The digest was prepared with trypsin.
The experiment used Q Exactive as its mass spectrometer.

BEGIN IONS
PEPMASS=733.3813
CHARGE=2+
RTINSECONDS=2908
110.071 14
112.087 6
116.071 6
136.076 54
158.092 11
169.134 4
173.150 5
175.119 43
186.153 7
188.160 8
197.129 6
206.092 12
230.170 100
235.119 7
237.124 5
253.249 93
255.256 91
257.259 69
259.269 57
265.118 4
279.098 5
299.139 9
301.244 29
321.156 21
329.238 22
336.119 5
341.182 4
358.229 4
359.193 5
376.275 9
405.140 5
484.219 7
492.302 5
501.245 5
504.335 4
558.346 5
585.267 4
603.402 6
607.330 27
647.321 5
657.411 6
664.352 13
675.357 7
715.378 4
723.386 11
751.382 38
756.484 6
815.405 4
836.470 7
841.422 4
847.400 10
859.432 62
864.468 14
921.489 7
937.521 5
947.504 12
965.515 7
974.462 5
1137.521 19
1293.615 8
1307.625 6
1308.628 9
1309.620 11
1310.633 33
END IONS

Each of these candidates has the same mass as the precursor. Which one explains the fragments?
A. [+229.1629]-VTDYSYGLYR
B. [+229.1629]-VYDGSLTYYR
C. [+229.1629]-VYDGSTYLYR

B = [+229.1629]-VYDGSLTYYR. Matches (b and y ions) = 3 for A, 13 for B and 10 for C.

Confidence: 99%
Assignments:
- 112.087: imm R-17
- 136.076: imm Y
- 158.092: y1-17
- 175.119: y1
- 230.170: tag ion
- 301.244: a1
- 321.156: y2-17
- 329.238: b1
- 336.119: internal YDG
- 359.193: internal GSLT
- 484.219: y3-17
- 492.302: b2
- 501.245: y3
- 585.267: y4-17
- 607.330: b3
- 664.352: b4
- 715.378: y5
- 723.386: a5
- 751.382: b5
- 836.470: a6
- 841.422: y7-18
- 859.432: y7
- 864.468: b6
- 937.521: a7
- 947.504: b7-18
- 965.515: b7
- 974.462: y8
- 1137.521: y9